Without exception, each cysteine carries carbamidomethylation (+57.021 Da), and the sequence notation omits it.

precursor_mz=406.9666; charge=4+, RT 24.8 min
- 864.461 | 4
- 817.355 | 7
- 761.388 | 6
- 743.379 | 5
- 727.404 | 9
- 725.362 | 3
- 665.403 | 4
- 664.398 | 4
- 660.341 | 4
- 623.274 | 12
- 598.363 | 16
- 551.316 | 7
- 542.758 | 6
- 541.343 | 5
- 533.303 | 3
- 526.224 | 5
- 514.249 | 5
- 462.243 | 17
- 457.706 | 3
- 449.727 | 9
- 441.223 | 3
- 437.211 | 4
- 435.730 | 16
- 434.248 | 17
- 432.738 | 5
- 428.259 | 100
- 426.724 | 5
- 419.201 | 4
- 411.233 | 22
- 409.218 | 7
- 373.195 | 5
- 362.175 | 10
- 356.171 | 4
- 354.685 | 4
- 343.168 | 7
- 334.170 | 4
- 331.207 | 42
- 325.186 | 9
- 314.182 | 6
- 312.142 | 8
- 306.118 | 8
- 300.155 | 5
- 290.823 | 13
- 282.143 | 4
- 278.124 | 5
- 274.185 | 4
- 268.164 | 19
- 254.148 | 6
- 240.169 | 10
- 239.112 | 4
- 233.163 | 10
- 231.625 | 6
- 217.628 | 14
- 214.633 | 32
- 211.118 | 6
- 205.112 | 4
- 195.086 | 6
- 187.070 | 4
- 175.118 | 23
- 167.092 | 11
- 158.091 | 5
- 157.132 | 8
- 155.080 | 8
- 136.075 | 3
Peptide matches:
#1 [Delta:H(2)C(2)]-LQGHPTTHEGLPGVR | 85%
Precursor error: -6.7 ppm
Share of listed intensity explained: 74%
Bonds covered: 13 of 14
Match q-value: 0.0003
Species: Flavobacterium johnsoniae
Assigned peaks:
175.118	y1
274.185	y2
331.207	y3
428.259	y4
214.633	y4^2+
541.343	y5
598.363	y6
727.404	y7
864.461	y8
432.738	y8^2+
743.379	y14^2+
268.164	b2
325.186	b3
462.243	b4
231.625	b4^2+
660.341	b6
761.388	b7
449.727	b8^2+
300.155	b8^3+
514.249	b9^2+
343.168	b9^3+
542.758	b10^2+
362.175	b10^3+
158.091	y1-NH3
314.182	y3-NH3
411.233	y4-NH3
240.169	a2
434.248	a4
155.080	int PG
167.092	int GH-CO
187.070	int EG
195.086	int GH
211.118	int TH-CO
239.112	int TH
254.148	int PGV
437.211	int HPTT
623.274	int PTTHEG

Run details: Organism of origin: Flavobacterium johnsoniae UW101. The sample: strain: UW101; material: soluble fraction; extract: SDS-PAGE gel bands, trypsin digest. Proteins were subjected to digestion with trypsin. Acquisition was done on Orbitrap Fusion Lumos.